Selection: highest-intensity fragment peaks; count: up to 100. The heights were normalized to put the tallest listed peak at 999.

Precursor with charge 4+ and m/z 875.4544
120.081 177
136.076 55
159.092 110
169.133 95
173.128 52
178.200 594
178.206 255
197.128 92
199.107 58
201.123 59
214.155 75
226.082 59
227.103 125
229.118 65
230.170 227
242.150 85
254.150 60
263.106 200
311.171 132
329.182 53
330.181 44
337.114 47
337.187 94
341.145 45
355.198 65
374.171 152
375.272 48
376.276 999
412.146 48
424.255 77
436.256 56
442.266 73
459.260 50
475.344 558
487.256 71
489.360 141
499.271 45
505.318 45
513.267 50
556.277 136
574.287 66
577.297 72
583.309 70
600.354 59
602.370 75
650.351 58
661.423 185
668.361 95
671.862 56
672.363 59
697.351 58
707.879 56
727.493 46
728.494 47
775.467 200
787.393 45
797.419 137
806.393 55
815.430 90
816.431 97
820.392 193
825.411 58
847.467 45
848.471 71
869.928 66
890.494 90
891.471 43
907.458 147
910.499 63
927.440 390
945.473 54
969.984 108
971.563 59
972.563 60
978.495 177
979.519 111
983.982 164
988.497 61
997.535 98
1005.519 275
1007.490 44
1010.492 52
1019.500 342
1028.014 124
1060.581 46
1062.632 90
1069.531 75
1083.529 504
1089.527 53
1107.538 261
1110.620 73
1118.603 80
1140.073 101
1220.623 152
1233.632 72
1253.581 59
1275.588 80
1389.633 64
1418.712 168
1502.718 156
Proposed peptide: QLSLPEFISLPVGTVENQQGQDIDDNWVK(+229.16), 0.98
PTMs: a TMT 6/10/11-plex tag on K29
Chemical formula: C153[13C]4H245N38[15N]O51
Theoretical neutral mass: 3497.7881 Da
Precursor mass error: +0.1 ppm
Intensity explained: 40%
From protein: 45 kDa calcium-binding protein (Sdf4, Q61112)
Protein positions: 251-279
Taxon: Mus musculus
Observed mass: 3497.788 Da
Assigned peaks:
376.276 y1
475.344 y2
1005.519 y6
230.170 tag ion
775.467 y4
661.423 y3
120.081 F immonium
1418.712 y10
374.171 internal PEF
797.419 b7-H2O
311.171 b3-H2O
159.092 W immonium
997.535 b9-H2O
668.361 b6
890.494 y5
815.430 b7
242.150 b2
1118.603 y7
424.255 b4-H2O
214.155 a2
1110.620 b10-H2O
442.266 b4
1233.632 y8
487.256 internal LPEF
583.309 internal PVGTVE
574.287 internal PEFIS
355.198 internal PVGT
910.499 b8-H2O
988.497 y6-NH3
254.150 internal PVG
650.351 b6-H2O
329.182 b3

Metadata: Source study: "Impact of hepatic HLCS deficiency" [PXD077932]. Taxonomy: Mus musculus. Sample details: run type: fraction series; material: liver; genotype: Hlcs floxed; time: 24 h fasted; tmt mix: eGFP-injected control and iCre-injected Hlcs liver knockout; fraction: 2. The proteins underwent trypsin digestion. Setup: Orbitrap Fusion Lumos, HCD.